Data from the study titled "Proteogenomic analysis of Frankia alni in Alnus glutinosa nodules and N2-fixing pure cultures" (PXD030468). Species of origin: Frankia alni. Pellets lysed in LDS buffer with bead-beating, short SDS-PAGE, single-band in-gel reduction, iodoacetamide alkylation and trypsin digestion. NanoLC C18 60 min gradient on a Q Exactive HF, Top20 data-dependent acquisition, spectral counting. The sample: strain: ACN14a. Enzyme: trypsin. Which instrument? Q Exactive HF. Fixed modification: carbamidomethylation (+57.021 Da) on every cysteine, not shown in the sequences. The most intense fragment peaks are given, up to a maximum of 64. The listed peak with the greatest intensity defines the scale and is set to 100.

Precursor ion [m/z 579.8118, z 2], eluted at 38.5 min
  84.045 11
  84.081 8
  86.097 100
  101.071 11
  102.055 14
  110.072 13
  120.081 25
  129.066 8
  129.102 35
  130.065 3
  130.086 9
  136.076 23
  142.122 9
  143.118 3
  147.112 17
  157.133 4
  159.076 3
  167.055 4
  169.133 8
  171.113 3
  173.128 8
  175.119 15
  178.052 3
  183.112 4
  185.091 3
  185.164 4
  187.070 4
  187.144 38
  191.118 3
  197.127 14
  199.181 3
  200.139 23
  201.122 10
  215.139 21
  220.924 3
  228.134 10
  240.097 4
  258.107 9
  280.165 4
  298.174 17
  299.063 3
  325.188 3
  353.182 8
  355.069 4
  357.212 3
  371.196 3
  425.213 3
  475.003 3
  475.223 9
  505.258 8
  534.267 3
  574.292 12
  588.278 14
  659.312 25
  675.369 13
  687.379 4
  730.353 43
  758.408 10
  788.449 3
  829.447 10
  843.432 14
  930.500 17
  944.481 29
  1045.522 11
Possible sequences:
1. ITTLAAYSYR: 99%
Mods: none | Molecular formula: C53H83N13O16 | Mass error: +0.8 ppm | Explained intensity: 48% | Source protein: Citrate synthase (gltA, Q0RUE9) | Organism: Frankia alni | Measured neutral mass: 1157.609 Da
Peak assignments: immonium L/I (86.097), immonium Y (136.076), y1+ (175.119), a2+ (187.144), b2-H2O+ (197.127), b2+ (215.139), b3-H2O+ (298.174), int. TLAA (357.212), y3+ (425.213), y4+ (588.278), y5+ (659.312), y6+ (730.353), y7+ (843.432), y8+ (944.481), y9+ (1045.522)